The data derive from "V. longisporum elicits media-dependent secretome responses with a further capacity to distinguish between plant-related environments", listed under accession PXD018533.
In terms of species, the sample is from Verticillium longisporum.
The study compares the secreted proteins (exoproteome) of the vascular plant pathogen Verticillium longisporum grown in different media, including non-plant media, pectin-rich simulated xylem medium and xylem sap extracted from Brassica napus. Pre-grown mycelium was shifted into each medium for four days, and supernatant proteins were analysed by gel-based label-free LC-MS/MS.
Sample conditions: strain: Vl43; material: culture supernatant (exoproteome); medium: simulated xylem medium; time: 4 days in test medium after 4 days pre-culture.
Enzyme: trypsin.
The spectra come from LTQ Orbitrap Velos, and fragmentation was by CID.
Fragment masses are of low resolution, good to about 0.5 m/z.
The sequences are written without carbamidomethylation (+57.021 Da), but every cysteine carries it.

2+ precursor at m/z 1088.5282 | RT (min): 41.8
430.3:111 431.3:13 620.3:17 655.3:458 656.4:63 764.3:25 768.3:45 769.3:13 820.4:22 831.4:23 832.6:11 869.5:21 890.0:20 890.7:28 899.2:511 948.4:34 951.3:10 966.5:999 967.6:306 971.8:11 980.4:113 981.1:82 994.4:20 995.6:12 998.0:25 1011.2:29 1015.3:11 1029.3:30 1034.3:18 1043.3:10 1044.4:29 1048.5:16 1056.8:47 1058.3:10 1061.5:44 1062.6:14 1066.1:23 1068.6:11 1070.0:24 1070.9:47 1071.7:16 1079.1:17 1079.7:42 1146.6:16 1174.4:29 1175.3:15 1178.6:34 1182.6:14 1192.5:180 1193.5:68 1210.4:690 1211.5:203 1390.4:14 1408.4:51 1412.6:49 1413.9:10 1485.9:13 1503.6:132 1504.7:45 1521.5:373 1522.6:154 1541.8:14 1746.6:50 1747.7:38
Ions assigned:
430.3  y(4)
431.3  y(4) M+1
655.3  y(6)
656.4  y(6) M+1
764.3  b(7)
768.3  y(7)
769.3  y(7) M+1
869.5  y(8)
890.0  y(17)-H2O^2
899.2  y(17)^2
948.4  y(9)-H2O
966.5  y(9)
967.6  y(9) M+1
980.4  y(18)^2 or b(9)-H2O
1061.5  y(10)-H2O
1178.6  y(11)
1192.5  b(11)-H2O
1193.5  b(11)-H2O M+1
1210.4  b(11)
1211.5  b(11) M+1
1408.4  b(13)
1412.6  y(13)
1503.6  b(14)-H2O
1504.7  b(14)-H2O M+1
1521.5  b(14)
1522.6  b(14) M+1
1746.6  b(16)
1747.7  b(16) M+1
Sequence: TDYPGTESM[Oxidation]VIPTIPQPGEK [almost certain]
PTMs: oxidation on M9
Molecular formula: C95H150N22O34S
Precursor error: +0.6 ppm
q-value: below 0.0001
Residues the ladder does not order: T1-Y3, P4-E7, S8-M9, V10-I11, P15-Q16, P17-K20